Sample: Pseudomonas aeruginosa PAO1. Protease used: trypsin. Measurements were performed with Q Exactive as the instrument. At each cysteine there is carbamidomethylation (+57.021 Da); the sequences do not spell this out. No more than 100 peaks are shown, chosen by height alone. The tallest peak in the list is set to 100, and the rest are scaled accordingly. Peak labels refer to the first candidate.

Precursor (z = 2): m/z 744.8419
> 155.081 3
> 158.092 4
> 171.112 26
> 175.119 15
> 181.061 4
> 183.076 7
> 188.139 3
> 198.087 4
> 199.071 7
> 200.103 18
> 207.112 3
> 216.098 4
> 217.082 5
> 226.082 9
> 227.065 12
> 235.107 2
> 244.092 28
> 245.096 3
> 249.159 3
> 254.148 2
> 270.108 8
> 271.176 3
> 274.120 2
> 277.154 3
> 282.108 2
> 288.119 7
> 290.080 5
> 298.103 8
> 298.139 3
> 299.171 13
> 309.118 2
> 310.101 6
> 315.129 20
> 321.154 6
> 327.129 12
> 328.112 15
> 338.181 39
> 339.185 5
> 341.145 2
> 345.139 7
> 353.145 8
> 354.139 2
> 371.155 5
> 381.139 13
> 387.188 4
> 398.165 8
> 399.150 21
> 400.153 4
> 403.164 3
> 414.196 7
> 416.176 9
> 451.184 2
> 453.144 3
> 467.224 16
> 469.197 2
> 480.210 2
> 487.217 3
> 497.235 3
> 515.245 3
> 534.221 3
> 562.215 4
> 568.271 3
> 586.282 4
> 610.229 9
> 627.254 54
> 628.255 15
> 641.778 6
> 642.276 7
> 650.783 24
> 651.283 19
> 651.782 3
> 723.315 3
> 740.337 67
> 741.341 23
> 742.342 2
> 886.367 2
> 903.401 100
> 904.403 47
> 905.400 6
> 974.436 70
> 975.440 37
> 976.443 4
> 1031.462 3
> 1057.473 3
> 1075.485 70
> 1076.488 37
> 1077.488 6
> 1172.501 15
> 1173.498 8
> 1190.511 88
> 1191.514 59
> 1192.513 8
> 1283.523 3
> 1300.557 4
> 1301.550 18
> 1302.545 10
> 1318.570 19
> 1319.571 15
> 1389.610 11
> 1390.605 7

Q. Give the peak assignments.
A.
mz,ion
175.119,y1
338.181,y2
467.224,y3
627.254,y4
740.337,y5
903.401,y6
974.436,y7
1075.485,y8
1190.511,y9
1318.570,y10
1389.610,y11
171.112,b2
299.171,b3
414.196,b4
515.245,b5
586.282,b6
158.092,y1-NH3
321.154,y2-NH3
610.229,y4-NH3
723.315,y5-NH3
886.367,y6-NH3
1057.473,y8-H2O
1172.501,y9-H2O
1300.557,y10-H2O
1301.550,y10-NH3
650.783,y10-H2O++
497.235,b5-H2O
568.271,b6-H2O
271.176,a3
199.071,internal DT-H2O
200.103,internal AQ
207.112,internal AY-CO
216.098,internal QD-CO
217.082,internal DT
235.107,internal AY
244.092,internal QD
249.159,internal YL-CO
270.108,internal DTA-H2O
274.120,internal LC
277.154,internal YL
288.119,internal DTA
290.080,internal CE
315.129,internal AQD
327.129,internal QDT-H2O
345.139,internal QDT
403.164,internal LCE
416.176,internal AQDT
451.184,internal DTAY
453.144,internal CEY
245.096,internal QD M+1
339.185,y2 M+1
628.255,y4 M+1
651.283,y10-H2O++ M+1
651.782,y10-H2O++ M+2
741.341,y5 M+1
742.342,y5 M+2
904.403,y6 M+1
905.400,y6 M+2
975.440,y7 M+1
976.443,y7 M+2
1076.488,y8 M+1
1077.488,y8 M+2
1173.498,y9-H2O M+1
1191.514,y9 M+1
1192.513,y9 M+2
1302.545,y10-NH3 M+1
1319.571,y10 M+1
1390.605,y11 M+1

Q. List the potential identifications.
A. VAQDTAYLCEYR
Chance of being right: 99%

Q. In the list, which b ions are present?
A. b2, b3, b4, b5 and b6.

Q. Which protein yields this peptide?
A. Pyrimidine/purine nucleoside phosphorylase (ppnP, Q9I3E3), residues 82 to 93.

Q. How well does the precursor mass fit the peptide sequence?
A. The theoretical m/z is 744.8430, which gives an error of -1.5 ppm.

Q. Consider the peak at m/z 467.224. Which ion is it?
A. The ion at m/z 467.224 is y3, corresponding to the last 3 residues (EYR), charge 1+.